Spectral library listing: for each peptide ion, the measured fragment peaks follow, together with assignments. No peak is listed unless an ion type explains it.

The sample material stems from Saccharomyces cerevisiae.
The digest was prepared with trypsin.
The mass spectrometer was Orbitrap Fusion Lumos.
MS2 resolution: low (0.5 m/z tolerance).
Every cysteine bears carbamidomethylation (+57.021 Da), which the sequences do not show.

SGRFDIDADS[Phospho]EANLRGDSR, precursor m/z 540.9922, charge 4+
1) 145.07 482 = b2
2) 262.17 999 = y2
3) 282.19 187 = b5++
4) 445.01 362 = y8++
5) 509.30 202 = y9++
6) 563.26 820 = b5
7) 564.21 284 = b5 iso1
8) 592.64 173 = y10++
9) 601.50 781 = y11-H3PO4++ or b17-H3PO4+++
10) 636.98 540 = y12-H3PO4++ or b11++
11) 650.29 169 = y11++
12) 676.35 231 = b6
13) 694.50 334 = y13-H3PO4++
14) 791.30 430 = b7
15) 792.28 174 = b7 iso1
Posterior probability: 99%

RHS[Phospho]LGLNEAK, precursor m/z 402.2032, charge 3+
1) 129.17 711 = a1
2) 182.24 511 = b3-H3PO4++
3) 218.17 618 = y2
4) 238.82 163 = b4-H3PO4++
5) 267.20 433 = b5-H3PO4++
6) 294.18 999 = b2
7) 363.16 839 = b3-H3PO4
8) 364.21 222 = b3-H3PO4 iso1
9) 380.81 341 = b7-H3PO4++
10) 461.24 451 = y4
11) 462.16 175 = y4 iso1
12) 476.28 189 = b4-H3PO4
13) 631.29 416 = b5 or y6
14) 646.39 273 = b6-H3PO4
15) 760.42 233 = b7-H3PO4
Posterior probability: 99%

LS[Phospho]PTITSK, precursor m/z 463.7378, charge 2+
1) 129.10 440 = y1-H2O
2) 147.15 396 = y1
3) 183.11 676 = b2-H3PO4
4) 234.09 503 = y2
5) 280.13 383 = b3-H3PO4
6) 335.11 999 = y3
7) 448.23 611 = y4
8) 549.33 575 = y5
9) 646.39 409 = y6
Posterior probability: 99%